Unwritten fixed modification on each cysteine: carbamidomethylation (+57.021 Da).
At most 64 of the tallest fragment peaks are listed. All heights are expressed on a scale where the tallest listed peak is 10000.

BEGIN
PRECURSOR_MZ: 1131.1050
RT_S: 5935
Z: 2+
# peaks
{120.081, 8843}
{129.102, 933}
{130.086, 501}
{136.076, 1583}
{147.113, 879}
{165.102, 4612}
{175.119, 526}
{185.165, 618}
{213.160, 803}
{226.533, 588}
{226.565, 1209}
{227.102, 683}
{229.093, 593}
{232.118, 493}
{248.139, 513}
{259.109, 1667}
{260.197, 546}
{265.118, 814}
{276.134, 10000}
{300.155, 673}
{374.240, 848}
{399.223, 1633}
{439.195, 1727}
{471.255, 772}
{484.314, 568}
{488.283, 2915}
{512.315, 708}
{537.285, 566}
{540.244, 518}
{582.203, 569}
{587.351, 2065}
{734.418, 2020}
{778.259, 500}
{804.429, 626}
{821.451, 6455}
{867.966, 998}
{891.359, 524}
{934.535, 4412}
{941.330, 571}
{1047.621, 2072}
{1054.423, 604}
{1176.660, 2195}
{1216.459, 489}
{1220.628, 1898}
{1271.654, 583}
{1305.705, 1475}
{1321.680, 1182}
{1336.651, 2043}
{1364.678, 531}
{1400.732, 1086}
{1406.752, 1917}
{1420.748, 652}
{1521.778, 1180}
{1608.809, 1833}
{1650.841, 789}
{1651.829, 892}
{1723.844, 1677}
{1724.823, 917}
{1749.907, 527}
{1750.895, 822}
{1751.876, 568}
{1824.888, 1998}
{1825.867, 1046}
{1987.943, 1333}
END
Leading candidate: IVEGIVTEVTPTGLTVDFGWK
Conf.: 90%
Mods: none; Elemental formula: C105H165N23O32; Error: -1.6 ppm; Share of listed intensity explained: 21%; From protein: (E)-4-hydroxy-3-methyl-but-2-enyl pyrophosphate reductase (Ferpe_1885, H9UEJ1); Precursor neutral mass: 2260.195 Da
Fragment ions:
ion	m/z
imm F	120.081
y11	1220.628
b4	399.223
y12	1321.680
y1-H2O	129.102
y1	147.113
b2	213.160
y15	1650.841
internal EGI	300.155
y13	1420.748
a2	185.165
y4	537.285
y16	1749.907
y1-NH3	130.086

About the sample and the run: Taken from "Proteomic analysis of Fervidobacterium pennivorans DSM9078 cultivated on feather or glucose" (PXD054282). Sample organism: Fervidobacterium pennivorans DSM 9078. Conditions of this sample: strain: DSM 9078; genome: CP003260. Protease: trypsin. Instrument of acquisition: Orbitrap Exploris 480.